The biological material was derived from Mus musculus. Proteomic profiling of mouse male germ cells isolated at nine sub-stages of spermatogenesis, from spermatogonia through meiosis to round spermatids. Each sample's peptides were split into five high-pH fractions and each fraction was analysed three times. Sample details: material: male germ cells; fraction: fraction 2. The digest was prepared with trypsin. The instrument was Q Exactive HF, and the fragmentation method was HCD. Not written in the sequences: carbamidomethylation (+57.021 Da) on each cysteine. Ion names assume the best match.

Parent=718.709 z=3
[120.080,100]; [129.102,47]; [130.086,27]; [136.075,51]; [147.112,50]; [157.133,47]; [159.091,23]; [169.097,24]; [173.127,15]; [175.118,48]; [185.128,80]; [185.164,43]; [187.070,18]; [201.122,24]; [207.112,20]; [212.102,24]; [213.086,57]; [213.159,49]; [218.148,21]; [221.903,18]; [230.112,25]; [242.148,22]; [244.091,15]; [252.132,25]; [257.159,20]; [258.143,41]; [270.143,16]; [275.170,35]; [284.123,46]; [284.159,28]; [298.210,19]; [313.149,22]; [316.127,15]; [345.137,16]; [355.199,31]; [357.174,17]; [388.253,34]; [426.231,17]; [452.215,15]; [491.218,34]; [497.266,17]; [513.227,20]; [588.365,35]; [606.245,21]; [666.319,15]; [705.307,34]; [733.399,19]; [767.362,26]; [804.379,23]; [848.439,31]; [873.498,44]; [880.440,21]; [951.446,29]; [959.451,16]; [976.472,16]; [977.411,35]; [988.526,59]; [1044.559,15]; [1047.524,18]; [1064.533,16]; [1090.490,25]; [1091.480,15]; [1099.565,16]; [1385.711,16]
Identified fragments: y1 147.11, y2 275.17, y3 388.25, y5 588.37, y8 873.50, y9 988.53, y13 1385.71, b2 185.13, b3 298.21, y1-H2O 129.10, y1-NH3 130.09, y2-H2O 257.16, y2-NH3 258.14, y10-NH3 1099.57, b9-H2O 848.44, a2 157.13, int. PAT-H2O 252.13, int. PAT 270.14, int. PDA 284.12, int. TQD 345.14, int. PDAPA 452.22, int. PATQD 513.23
Plausible peptides:
- LAISTPDAPATQDGVESLLQK [90%]
Mods: none
Formula: C93H156N24O34
Matched intensity: 40%
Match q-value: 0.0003
Measured neutral mass: 2153.105 Da
Stretches of unproven order: L1-A2, S4-A8, P9-Q12, G14-E16, S17-L18